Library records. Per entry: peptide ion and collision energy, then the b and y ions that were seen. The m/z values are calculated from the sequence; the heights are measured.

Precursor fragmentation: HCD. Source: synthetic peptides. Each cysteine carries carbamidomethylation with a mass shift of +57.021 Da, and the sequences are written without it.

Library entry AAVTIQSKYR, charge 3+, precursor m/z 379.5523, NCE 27
143.081 30 b(2)
175.119 10 y(1)
242.150 9 b(3)
338.182 8 y(2)
341.188 15 y(5) 2+
343.198 4 b(4)
397.730 44 y(6) 2+
448.253 100 y(7) 2+
466.277 7 y(3)
497.788 64 y(8) 2+
533.306 18 y(9) 2+
553.309 50 y(4)
681.368 87 y(5)
794.452 32 y(6)
895.500 22 y(7)

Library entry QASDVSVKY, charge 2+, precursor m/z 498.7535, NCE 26
182.081 37 y(1)
200.103 22 b(2)
287.135 3 b(3)
310.176 82 y(2)
399.206 10 y(7) 2+
402.162 4 b(4)
408.217 14 b(8) 2+
409.245 19 y(3)
496.277 100 y(4)
501.230 3 b(5)
588.262 3 b(6)
595.345 41 y(5)
687.331 5 b(7)
710.372 22 y(6)
797.404 70 y(7)
815.426 6 b(8)
868.441 21 y(8)

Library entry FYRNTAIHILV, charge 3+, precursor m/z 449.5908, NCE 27
118.086 18 y(1)
231.170 11 y(2)
234.124 2 b(3) 2+
341.669 3 b(5) 2+
344.254 1 y(3)
377.188 2 b(6) 2+
467.240 1 b(3)
481.313 3 y(4)
502.259 100 b(8) 2+
518.817 7 y(9) 2+
558.801 33 b(9) 2+
581.283 3 b(4)
594.397 6 y(5)
600.348 13 y(10) 2+
615.343 8 b(10) 2+
665.434 2 y(6)
682.331 4 b(5)
753.368 3 b(6)
866.452 23 b(7)
1003.511 4 b(8)

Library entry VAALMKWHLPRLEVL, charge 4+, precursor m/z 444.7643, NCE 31
132.102 100 y(1)
171.113 65 b(2)
231.170 12 y(2)
242.150 28 b(3)
313.174 2 b(8) 3+
355.234 5 b(4)
363.729 2 y(6) 2+
469.257 9 b(8) 2+
488.801 2 y(8) 2+
512.302 5 y(12) 3+
515.962 31 b(13) 3+
535.981 6 y(13) 3+
548.985 4 b(14) 3+
559.660 11 y(14) 3+
581.840 6 y(9) 2+
614.369 2 b(6)
711.408 21 y(11) 2+
726.451 72 y(6)
767.950 18 y(12) 2+
773.440 81 b(13) 2+
803.469 5 y(13) 2+
839.535 6 y(7)
937.508 4 b(8)
976.594 6 y(8)
1050.592 2 b(9)
1162.673 4 y(9)